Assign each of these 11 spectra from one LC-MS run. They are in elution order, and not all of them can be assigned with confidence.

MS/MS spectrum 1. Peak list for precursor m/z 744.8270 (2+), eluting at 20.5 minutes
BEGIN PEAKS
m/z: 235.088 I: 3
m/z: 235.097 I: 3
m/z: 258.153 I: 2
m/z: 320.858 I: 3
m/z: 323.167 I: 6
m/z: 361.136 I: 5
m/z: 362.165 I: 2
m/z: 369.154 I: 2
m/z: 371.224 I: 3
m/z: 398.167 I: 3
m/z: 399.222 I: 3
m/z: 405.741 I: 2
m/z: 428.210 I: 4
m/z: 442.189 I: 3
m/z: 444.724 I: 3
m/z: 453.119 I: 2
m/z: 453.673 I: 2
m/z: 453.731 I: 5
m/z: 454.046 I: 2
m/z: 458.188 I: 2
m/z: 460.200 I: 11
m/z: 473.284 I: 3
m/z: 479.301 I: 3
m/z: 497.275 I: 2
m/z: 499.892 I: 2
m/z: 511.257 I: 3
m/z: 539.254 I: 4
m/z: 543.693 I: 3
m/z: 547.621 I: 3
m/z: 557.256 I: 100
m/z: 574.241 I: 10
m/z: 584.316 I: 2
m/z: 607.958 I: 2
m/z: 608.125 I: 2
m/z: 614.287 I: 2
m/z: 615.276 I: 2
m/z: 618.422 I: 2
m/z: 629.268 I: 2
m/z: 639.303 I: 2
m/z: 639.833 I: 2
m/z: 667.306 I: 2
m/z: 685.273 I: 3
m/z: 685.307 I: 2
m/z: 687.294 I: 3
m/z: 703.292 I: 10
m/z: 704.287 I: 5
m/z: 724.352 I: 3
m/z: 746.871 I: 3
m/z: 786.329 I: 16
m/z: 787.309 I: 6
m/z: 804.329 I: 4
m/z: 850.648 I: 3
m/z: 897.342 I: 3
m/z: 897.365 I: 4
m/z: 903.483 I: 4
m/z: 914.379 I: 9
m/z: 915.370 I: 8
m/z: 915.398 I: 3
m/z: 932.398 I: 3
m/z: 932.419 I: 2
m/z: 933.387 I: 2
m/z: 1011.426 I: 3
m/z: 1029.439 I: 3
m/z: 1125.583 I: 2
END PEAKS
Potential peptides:
1. (cam)-TSDVNETQPPQSE (leaning, 65%)
2. TSD(cam)VNETQPPQSE (doubtful, 5%)
The peaks do not settle the modification site.
What each peak is under the best match:
- y5, 557.256
- b7-H2O, 786.329
- b4, 460.200
- b6, 703.292
- b5, 574.241
- b8-H2O, 914.379
- b8-NH3, 915.370
- int QPP, 323.167
- b7-NH3, 787.309
- b3, 361.136
- b7, 804.329
- y8, 915.398
- b4-H2O, 442.189
- y2, 235.088
- b9, 1029.439
- b6-H2O, 685.273
- b9-H2O, 1011.426
- b8, 932.398
- y6, 685.307
- y6-H2O, 667.306
- int DVNE, 458.188

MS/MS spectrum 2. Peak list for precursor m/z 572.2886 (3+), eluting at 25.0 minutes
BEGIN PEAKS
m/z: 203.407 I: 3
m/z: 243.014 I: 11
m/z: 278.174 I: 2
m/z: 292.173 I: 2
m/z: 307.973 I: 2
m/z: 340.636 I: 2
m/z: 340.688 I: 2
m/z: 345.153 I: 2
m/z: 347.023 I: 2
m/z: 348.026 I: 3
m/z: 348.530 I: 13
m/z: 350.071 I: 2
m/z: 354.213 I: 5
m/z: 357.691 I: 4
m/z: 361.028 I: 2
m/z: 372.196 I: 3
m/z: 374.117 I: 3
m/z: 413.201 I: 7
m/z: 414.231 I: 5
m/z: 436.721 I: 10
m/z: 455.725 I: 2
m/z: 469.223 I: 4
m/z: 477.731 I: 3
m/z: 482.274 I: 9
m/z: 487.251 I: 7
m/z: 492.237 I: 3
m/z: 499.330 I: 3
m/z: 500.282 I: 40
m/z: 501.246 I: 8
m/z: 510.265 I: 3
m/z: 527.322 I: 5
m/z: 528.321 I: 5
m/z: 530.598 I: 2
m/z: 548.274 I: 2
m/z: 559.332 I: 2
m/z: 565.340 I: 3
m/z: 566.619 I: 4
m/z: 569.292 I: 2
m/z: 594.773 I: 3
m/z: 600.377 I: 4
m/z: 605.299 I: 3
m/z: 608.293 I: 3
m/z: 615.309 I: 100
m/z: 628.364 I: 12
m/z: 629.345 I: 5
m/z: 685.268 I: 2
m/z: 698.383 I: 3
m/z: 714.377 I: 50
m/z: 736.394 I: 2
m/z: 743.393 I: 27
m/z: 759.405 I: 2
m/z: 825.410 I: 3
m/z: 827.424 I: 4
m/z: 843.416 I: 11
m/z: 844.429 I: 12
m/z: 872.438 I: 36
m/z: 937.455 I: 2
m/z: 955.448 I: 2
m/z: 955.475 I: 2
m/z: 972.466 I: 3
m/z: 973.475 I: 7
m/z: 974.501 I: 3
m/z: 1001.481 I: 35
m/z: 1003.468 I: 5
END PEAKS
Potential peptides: unassigned

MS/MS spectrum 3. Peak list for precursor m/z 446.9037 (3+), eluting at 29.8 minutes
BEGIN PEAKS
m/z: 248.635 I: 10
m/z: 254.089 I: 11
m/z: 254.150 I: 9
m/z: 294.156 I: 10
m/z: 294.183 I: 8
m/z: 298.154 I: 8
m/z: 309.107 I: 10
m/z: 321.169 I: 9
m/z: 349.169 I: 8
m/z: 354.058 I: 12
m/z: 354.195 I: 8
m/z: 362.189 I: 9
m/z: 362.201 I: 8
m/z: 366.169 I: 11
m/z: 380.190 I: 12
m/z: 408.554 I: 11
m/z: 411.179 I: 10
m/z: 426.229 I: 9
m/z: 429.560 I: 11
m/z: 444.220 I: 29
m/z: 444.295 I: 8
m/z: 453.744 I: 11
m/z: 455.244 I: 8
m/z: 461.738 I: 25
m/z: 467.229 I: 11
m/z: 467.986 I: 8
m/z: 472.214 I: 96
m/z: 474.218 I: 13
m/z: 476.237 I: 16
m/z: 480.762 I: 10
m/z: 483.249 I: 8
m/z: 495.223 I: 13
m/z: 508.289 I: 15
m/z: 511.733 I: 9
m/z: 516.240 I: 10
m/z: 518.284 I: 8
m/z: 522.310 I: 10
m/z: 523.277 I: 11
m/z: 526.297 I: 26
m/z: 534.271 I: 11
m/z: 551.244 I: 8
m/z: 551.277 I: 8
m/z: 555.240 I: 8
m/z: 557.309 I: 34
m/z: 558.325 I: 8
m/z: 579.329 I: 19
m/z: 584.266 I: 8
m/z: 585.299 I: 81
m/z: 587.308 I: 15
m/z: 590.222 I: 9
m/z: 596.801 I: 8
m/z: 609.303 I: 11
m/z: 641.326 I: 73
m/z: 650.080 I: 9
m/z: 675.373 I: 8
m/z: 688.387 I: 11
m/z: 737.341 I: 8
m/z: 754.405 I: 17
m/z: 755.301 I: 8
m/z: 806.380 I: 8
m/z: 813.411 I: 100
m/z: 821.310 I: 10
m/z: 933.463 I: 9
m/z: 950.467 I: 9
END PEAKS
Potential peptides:
1. (cam)-REELLDHLEK (tentative, 45%)
2. RE(cam)ELLDHLEK (doubtful, 15%)
3. REE(cam)LLDHLEK (doubtful, 10%)
The peaks do not settle the modification site.
What each peak is under the best match:
- b6, 813.411
- b3, 472.214
- b4, 585.299
- y5, 641.326
- a3, 444.220
- y4, 526.297
- y6, 754.405
- y4-H2O, 508.289
- int DHLE, 495.223
- int HLE, 380.190
- b8-H2O 2+, 523.277
- b7-NH3 2+, 467.229
- y5 2+, 321.169
- b7, 950.467
- b9 2+, 596.801

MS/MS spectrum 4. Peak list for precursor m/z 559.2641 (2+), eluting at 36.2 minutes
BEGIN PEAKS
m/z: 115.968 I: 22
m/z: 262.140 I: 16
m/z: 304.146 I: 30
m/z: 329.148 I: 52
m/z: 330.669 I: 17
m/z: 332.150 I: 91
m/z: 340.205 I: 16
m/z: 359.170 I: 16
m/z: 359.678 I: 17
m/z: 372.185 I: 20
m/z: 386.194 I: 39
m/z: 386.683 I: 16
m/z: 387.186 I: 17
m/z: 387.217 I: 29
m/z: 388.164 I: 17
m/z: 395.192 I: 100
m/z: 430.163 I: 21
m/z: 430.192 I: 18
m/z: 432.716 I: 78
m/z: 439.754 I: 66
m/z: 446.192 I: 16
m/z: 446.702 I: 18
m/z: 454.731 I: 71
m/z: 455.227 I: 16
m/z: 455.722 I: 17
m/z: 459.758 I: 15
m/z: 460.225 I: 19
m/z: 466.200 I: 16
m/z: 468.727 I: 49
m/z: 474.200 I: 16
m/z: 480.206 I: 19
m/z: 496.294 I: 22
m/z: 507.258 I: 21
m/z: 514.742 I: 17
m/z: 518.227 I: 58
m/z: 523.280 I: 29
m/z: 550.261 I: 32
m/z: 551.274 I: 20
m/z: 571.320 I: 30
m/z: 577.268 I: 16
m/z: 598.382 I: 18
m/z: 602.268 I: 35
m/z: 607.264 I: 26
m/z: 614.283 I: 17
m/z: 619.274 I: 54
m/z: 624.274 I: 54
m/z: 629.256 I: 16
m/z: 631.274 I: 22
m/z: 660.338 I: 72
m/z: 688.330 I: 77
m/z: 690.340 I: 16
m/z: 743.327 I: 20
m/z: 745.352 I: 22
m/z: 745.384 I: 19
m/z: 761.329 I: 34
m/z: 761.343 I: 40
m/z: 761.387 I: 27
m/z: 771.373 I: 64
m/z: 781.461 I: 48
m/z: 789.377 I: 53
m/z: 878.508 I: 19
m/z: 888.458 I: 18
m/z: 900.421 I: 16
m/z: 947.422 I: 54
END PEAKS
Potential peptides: no reliable match

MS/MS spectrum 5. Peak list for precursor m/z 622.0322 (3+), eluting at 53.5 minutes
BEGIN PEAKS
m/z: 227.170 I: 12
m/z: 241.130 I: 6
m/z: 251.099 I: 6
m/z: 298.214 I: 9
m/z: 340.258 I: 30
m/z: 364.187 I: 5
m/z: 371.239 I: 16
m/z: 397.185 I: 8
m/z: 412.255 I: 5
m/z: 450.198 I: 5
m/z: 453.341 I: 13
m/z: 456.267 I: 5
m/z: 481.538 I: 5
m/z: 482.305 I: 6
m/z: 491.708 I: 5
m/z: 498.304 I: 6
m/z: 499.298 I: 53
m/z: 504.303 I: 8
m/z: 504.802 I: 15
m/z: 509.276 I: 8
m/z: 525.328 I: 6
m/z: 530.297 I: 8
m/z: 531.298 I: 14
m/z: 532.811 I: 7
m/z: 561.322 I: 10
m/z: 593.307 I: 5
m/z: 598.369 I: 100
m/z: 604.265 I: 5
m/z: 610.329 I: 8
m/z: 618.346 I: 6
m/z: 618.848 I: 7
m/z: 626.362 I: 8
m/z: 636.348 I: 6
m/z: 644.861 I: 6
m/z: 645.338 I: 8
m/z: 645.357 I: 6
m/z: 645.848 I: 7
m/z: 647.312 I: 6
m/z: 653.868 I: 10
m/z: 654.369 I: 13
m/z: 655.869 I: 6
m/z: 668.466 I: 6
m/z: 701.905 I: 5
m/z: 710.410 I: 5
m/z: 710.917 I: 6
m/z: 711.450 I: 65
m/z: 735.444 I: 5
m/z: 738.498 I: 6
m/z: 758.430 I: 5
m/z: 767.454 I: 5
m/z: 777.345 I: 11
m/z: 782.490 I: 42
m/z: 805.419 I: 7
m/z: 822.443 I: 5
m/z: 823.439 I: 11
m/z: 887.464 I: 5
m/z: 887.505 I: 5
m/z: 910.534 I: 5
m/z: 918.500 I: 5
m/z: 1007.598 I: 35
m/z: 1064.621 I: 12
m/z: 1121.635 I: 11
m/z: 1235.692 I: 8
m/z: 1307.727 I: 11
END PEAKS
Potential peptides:
1. LIILANGGPQALVQIM(cam)R (doubtful, 35%)
What each peak is:
- b3, 340.258
- b4, 453.341
- b8-NH3, 735.444
- y7, 887.505

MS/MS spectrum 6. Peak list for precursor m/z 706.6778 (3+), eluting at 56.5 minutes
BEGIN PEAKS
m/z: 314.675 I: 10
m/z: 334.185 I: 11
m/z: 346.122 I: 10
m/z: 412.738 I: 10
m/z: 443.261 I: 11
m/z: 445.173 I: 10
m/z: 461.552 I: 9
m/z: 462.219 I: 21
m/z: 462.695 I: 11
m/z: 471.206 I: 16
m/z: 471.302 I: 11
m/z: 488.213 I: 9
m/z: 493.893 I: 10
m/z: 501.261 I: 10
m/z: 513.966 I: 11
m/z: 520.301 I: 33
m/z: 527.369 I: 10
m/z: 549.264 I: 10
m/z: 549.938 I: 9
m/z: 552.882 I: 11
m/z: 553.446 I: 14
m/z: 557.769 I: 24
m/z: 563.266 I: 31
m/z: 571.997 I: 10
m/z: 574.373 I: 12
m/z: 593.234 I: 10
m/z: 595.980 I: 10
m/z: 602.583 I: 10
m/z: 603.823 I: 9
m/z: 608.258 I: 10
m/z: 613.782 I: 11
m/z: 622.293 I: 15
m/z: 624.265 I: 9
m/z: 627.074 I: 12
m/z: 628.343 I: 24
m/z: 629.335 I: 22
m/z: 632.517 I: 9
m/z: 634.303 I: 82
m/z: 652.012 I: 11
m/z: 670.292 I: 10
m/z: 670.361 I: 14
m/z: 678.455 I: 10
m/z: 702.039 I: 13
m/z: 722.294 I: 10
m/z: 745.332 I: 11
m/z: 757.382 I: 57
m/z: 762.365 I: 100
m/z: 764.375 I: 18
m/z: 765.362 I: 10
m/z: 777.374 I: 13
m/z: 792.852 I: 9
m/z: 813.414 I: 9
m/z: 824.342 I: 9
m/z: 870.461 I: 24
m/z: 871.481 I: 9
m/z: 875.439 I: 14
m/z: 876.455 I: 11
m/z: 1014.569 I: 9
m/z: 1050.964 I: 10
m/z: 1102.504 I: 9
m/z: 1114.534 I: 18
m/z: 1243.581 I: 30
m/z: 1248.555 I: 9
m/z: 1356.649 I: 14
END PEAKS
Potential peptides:
1. RTQLEELEDELQATEDAK (confident, 99%)
Share of listed intensity explained: 51%; Bond coverage: 9 of 17; Peptide ends: one end was not made by the enzyme
What each peak is:
- y7, 762.365
- y6, 634.303
- b6, 757.382
- y5, 563.266
- b10, 1243.581
- b7, 870.461
- b9 2+, 557.769
- b5, 628.343
- y4, 462.219
- b9, 1114.534
- b10 2+, 622.293
- b11, 1356.649
- y8, 875.439
- b10-NH3 2+, 613.782
- y7-NH3, 745.332
- b9-NH3 2+, 549.264
- int TED, 346.122
- b5 2+, 314.675
- y10-NH3, 1102.504
- y11, 1248.555

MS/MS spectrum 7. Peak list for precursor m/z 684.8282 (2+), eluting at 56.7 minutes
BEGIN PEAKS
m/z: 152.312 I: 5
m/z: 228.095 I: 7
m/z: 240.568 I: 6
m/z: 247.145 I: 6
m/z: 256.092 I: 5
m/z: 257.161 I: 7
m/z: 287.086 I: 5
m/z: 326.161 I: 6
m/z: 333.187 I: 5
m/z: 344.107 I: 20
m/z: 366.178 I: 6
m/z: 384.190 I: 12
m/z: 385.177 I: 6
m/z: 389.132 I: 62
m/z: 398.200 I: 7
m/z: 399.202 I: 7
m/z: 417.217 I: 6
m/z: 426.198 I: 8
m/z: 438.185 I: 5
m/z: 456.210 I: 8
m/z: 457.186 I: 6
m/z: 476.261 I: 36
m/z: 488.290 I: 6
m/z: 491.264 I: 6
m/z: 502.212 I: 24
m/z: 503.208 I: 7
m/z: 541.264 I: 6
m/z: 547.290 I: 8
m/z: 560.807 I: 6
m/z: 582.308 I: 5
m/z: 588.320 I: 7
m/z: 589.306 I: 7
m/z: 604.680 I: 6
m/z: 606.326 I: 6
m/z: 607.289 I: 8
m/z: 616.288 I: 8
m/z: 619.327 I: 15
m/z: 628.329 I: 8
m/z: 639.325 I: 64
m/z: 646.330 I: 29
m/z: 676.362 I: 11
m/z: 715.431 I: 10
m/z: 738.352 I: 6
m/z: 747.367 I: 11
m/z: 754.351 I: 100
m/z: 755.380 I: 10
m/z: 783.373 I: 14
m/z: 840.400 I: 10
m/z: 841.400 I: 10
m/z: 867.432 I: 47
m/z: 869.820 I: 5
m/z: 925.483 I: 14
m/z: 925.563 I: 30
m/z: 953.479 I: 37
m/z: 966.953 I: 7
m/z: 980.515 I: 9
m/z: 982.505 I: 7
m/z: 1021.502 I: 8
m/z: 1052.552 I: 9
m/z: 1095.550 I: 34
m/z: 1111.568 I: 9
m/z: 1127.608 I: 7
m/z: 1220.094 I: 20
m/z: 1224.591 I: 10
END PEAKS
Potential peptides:
1. (cam)-SEDLLDYGPFR (leaning, 75%)
What each peak is:
- y6, 754.351
- y5, 639.325
- b3, 389.132
- y7, 867.432
- y4, 476.261
- y9, 1095.550
- b4, 502.212
- y10, 1224.591
- y8, 980.515
- b2-H2O, 256.092

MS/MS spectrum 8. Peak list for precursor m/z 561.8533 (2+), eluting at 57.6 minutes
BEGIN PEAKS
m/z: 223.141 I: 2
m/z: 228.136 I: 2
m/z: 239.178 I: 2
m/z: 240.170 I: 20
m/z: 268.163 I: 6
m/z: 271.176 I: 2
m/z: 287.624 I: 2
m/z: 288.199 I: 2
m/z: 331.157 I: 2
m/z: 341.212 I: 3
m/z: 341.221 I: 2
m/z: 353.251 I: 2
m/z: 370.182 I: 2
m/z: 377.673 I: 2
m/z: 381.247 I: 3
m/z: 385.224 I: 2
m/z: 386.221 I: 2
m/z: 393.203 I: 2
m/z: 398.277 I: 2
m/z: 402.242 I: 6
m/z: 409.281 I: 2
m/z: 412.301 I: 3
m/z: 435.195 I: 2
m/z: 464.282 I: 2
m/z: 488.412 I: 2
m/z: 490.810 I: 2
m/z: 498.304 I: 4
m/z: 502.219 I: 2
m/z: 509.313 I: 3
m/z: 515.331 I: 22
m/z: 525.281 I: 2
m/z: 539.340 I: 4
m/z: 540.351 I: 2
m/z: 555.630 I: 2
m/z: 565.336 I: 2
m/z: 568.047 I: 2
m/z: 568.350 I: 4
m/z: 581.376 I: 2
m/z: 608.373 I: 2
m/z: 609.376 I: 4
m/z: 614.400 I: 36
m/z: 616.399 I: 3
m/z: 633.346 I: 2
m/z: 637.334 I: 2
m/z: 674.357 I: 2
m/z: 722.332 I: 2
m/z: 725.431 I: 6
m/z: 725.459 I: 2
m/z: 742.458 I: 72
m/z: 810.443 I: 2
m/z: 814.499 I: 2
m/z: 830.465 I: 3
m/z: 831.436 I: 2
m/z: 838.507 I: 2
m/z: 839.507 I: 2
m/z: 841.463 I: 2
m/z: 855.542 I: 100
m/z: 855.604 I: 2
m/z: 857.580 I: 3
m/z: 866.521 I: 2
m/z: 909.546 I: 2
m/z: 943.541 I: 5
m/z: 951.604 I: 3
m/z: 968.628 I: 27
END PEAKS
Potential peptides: unassigned

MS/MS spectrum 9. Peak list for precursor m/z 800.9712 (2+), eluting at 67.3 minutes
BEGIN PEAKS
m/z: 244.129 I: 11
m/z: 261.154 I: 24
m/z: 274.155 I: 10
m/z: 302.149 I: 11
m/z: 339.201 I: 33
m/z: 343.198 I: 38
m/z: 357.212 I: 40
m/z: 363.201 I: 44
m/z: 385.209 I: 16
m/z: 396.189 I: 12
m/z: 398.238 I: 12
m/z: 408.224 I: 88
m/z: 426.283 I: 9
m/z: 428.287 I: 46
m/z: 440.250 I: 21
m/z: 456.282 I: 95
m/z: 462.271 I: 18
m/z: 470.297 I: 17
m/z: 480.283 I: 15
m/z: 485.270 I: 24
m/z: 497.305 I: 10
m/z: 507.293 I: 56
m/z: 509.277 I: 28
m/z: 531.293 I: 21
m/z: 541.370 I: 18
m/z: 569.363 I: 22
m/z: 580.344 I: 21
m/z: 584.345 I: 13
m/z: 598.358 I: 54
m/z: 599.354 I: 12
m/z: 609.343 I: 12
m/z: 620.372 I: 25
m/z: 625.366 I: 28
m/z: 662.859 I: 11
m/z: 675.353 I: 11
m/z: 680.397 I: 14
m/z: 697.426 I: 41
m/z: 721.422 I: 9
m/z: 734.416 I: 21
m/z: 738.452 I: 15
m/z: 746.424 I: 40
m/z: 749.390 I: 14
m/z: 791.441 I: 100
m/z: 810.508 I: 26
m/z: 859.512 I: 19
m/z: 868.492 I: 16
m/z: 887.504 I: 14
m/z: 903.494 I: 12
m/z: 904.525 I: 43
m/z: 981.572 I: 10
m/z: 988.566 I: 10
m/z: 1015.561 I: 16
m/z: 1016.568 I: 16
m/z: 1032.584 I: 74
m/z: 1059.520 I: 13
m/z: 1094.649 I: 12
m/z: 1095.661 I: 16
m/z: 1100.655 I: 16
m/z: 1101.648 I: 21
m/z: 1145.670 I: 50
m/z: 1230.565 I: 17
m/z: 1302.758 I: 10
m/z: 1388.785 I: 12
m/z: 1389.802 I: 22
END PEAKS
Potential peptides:
1. VGIVSLGARKNLSER picked at isotope +2 (tentative, 60%)
What each peak is:
- b5, 456.282
- a5, 428.287
- b8, 697.426
- y6, 746.424
- b6, 569.363
- a6, 541.370
- b11, 1095.661

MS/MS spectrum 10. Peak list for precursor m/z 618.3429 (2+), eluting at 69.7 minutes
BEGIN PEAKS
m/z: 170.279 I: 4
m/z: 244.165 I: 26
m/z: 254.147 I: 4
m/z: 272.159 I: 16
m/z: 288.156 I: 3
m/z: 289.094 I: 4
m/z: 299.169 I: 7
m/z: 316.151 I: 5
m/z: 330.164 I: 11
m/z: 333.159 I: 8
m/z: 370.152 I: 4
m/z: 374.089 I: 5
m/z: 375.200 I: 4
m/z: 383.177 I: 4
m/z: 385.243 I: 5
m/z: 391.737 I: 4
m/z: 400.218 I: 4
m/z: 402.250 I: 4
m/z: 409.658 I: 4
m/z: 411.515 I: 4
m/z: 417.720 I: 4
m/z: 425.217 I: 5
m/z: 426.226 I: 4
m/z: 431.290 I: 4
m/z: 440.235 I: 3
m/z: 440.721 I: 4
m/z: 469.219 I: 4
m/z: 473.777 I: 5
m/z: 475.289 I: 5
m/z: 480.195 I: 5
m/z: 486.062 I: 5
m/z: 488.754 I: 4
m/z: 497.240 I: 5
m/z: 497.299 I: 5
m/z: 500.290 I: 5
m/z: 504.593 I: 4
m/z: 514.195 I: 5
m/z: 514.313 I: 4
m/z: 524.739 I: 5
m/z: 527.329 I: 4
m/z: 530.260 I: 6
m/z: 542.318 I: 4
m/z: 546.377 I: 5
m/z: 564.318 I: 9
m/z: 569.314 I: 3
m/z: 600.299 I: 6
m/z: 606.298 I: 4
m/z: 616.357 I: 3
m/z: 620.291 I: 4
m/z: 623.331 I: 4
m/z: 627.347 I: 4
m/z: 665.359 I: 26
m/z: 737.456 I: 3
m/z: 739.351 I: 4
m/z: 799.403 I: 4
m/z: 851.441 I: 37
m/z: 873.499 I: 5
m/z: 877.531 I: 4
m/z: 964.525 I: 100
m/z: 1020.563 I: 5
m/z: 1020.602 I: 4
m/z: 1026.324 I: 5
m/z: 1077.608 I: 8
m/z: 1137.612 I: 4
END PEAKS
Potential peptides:
1. (cam)-TLLWTELFR (leaning, 80%)
What each peak is:
- y7, 964.525
- y6, 851.441
- y5, 665.359
- a2, 244.165
- b2, 272.159
- y4, 564.318
- y8, 1077.608
- int LWTE, 530.260
- b3, 385.243
- b2-H2O, 254.147
- y6 2+, 426.226

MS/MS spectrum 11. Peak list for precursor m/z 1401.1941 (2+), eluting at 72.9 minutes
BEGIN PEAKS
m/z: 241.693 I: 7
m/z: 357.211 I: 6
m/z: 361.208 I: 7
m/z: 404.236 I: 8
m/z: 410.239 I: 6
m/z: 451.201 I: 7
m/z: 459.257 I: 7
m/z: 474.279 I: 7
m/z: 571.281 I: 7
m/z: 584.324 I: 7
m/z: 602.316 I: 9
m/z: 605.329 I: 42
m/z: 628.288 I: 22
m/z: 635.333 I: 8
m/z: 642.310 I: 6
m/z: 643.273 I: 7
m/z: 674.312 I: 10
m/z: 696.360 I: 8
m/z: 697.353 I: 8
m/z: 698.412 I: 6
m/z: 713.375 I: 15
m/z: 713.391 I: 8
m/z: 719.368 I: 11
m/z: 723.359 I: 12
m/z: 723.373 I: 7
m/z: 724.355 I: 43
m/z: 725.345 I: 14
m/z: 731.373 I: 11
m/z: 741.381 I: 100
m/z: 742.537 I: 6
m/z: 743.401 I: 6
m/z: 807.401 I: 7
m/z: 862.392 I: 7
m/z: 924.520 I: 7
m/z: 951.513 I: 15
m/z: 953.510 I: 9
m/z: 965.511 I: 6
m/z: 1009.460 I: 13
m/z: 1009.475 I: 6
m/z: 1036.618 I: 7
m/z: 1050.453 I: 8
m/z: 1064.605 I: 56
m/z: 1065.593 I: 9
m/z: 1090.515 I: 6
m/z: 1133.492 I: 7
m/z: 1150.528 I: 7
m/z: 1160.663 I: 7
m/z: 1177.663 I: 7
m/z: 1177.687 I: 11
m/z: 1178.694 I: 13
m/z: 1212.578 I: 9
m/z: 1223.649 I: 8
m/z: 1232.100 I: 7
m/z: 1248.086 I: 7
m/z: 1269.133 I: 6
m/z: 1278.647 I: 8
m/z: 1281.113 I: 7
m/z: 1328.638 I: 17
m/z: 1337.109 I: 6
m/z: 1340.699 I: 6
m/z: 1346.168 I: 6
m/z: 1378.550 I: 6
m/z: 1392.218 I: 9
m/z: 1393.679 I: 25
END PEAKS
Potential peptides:
1. VNELDGIPLILDNC(cam)NISDSNPFLTQ (fairly confident, 90%)
Share of listed intensity explained: 46%; Bond coverage: 9 of 24; Peptide ends: one end was not made by the enzyme
What each peak is:
- b7, 741.381
- b10, 1064.605
- b7-NH3, 724.355
- y5, 605.329
- b6, 628.288
- b9, 951.513
- b11 iso1, 1178.694
- b11, 1177.687
- y6, 719.368
- int PFLT, 459.257
- y3, 361.208
- b7-H2O, 723.373
- b11-NH3, 1160.663
- b5, 571.281

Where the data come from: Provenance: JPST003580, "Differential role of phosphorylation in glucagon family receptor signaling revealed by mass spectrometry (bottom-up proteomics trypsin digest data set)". Biological source: Homo sapiens. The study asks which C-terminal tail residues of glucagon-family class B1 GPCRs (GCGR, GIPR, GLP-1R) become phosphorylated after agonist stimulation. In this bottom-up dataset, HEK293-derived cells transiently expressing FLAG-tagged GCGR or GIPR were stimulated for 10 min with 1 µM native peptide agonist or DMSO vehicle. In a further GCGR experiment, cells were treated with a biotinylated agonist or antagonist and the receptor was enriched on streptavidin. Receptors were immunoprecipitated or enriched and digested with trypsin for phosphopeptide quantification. The sample: strain: FreeStyle 293-F; material: cells; treatment: vehicle (DMSO); time: 10 min. The proteins underwent trypsin digestion.